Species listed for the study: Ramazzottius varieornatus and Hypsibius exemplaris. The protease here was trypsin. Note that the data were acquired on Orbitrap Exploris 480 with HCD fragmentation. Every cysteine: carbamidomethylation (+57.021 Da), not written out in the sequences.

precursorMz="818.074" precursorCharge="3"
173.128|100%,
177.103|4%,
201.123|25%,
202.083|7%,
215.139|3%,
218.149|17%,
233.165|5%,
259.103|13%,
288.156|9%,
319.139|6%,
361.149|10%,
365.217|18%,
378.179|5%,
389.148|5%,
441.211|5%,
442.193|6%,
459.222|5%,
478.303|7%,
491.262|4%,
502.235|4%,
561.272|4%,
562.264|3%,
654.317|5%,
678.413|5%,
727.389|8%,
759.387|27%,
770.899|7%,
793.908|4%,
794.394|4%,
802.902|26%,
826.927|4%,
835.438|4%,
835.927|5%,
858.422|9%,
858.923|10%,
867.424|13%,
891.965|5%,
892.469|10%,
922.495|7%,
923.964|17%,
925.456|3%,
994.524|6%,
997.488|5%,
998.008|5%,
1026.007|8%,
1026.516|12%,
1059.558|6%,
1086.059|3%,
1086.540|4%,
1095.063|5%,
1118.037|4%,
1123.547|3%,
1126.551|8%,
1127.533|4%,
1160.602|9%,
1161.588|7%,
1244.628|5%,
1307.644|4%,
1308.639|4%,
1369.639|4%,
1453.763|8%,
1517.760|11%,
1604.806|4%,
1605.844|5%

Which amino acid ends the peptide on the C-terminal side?
Lysine [K].

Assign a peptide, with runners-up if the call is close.
SISNGFLESPLM[+15.9949]THDESILFAK
Probability correct: 99%

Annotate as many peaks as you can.
| m/z | ion |
|---|---|
| 173.128 | a2 |
| 201.123 | b2 |
| 202.083 | int. SN |
| 218.149 | y2 |
| 259.103 | int. SNG |
| 288.156 | b3 |
| 319.139 | int. NGF |
| 365.217 | y3 |
| 441.211 | b5-18 |
| 442.193 | b5-17 |
| 459.222 | b5 |
| 478.303 | y4 |
| 654.317 | y11^2 |
| 678.413 | y6 |
| 727.389 | y13-64^2 |
| 759.387 | y13^2 |
| 770.899 | y14-64^2 |
| 793.908 | y14-18^2 |
| 794.394 | y14-17^2 |
| 802.902 | y14^2 |
| 858.422 | y15-18^2 |
| 858.923 | y15-17^2 |
| 867.424 | y15^2 |
| 891.965 | y16-64^2 |
| 892.469 | y16-64^2 M+1 |
| 922.495 | y8 |
| 923.964 | y16^2 |
| 997.488 | y17^2 |
| 1026.007 | y18^2 |
| 1026.516 | y18^2 M+1 |
| 1059.558 | y9 |
| 1118.037 | b20^2 |
| 1126.551 | y20^2 |
| 1160.602 | y10 |
| 1307.644 | y11 |
| 1308.639 | y11 M+1 |
| 1453.763 | y13-64 |
| 1517.760 | y13 |
| 1604.806 | y14 |

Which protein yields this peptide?
Trans-1,2-dihydrobenzene-1,2-diol dehydrogenase (RvY_10670-1, A0A1D1VDI1, Ramazzottius varieornatus), residues 345 to 366.

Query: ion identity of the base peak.
The m/z 173.128 peak is a2, meaning the first 2 residues (SI), charge 1+, minus CO.

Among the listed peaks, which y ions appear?
y2, y3, y4, y6, y8, y9, y10, y11, y13, y14, y15, y16, y17, y18 and y20.